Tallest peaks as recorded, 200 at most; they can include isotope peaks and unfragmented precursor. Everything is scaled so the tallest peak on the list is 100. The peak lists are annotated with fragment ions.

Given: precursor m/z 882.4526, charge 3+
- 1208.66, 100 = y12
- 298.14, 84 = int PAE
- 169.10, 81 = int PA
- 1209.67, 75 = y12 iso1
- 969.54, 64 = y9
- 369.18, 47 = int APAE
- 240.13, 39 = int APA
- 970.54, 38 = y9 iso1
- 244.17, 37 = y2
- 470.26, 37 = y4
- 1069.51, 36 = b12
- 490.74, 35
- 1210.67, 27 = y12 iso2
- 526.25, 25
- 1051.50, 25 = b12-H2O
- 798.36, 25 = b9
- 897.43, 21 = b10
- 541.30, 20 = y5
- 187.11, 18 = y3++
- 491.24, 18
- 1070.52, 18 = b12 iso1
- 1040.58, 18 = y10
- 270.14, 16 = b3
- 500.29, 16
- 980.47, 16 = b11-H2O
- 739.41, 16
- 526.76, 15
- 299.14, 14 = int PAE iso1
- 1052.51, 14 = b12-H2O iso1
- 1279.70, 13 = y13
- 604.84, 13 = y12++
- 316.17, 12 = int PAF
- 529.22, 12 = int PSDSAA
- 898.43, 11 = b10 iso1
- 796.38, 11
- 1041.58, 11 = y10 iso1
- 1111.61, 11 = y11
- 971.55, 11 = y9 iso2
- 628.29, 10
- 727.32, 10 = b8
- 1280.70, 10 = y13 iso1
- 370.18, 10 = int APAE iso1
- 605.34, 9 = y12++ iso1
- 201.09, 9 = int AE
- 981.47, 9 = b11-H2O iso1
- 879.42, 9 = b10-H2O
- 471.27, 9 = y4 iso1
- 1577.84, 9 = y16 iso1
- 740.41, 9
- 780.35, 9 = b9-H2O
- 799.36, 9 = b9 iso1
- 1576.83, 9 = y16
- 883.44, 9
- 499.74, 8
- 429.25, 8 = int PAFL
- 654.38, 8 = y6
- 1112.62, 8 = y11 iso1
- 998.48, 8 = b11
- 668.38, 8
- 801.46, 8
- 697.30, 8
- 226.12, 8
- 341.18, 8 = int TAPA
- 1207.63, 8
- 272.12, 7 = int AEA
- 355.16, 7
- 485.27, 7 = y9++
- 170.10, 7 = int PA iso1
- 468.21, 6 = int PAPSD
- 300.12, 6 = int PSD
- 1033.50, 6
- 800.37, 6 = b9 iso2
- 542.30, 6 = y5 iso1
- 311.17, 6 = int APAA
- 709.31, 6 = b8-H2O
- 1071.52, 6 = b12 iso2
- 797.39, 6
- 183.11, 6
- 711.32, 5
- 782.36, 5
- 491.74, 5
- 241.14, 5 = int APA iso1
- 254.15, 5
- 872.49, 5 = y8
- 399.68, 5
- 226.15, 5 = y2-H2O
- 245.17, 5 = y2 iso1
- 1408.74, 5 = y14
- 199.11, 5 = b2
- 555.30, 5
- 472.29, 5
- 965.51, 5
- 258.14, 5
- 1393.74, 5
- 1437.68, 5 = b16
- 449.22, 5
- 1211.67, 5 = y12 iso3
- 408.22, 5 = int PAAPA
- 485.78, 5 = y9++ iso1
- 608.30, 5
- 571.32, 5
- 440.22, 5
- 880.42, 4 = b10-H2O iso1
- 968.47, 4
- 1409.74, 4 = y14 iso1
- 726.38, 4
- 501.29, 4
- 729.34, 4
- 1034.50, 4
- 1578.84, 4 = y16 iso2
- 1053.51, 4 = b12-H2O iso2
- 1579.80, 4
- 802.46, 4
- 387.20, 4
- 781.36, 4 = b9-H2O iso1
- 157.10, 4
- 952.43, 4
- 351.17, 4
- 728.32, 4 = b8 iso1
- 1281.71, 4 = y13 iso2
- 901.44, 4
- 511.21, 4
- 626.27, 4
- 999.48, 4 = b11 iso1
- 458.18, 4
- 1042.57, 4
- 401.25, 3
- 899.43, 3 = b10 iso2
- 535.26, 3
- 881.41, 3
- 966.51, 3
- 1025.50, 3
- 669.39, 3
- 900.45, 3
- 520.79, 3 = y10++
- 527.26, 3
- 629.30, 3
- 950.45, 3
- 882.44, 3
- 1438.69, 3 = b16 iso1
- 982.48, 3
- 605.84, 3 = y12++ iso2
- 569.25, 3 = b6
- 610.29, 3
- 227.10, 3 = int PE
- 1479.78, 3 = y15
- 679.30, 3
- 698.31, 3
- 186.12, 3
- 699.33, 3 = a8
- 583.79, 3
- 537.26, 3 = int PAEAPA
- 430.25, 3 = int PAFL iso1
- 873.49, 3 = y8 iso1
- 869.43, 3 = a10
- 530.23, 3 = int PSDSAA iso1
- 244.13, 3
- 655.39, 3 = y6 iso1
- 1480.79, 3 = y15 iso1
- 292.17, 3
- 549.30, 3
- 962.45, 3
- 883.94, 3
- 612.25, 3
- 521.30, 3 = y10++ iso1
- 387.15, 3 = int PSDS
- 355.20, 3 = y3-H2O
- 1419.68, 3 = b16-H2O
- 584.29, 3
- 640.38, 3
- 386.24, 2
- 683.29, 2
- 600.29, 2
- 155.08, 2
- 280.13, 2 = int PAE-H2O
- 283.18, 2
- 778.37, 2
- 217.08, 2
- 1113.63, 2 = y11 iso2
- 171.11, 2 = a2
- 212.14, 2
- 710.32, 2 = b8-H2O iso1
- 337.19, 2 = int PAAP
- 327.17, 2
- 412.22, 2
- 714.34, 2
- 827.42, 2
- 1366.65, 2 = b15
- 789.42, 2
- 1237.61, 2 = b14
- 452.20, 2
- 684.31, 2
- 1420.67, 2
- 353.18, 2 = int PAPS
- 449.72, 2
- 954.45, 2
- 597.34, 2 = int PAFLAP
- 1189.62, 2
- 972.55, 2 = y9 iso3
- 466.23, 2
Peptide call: TPAPSDSAAVTAPAEAPAAPAFLAPEPK
Posterior probability: 0.99
Not ruled out: none
Monoisotopic mass: 2644.3384 Da | Precursor error: -0.9 ppm | Bond coverage: 21 of 27 | Source protein: Lipoprotein (SPO1770, Q5LSJ8) | Residues: 28-55 | Species: Ruegeria pomeroyi | Stretches of unproven order: T1-P2, P4-D6, S7-A8, A21-F22, P27-K28

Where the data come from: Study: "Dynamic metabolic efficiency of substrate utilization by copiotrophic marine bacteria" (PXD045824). Organisms in this study: Alteromonas macleodii and Ruegeria pomeroyi DSS-3. Sample conditions: strain: DSS-3; material: cells; medium: acetate. Protein cleavage by trypsin. Acquired on Orbitrap Fusion.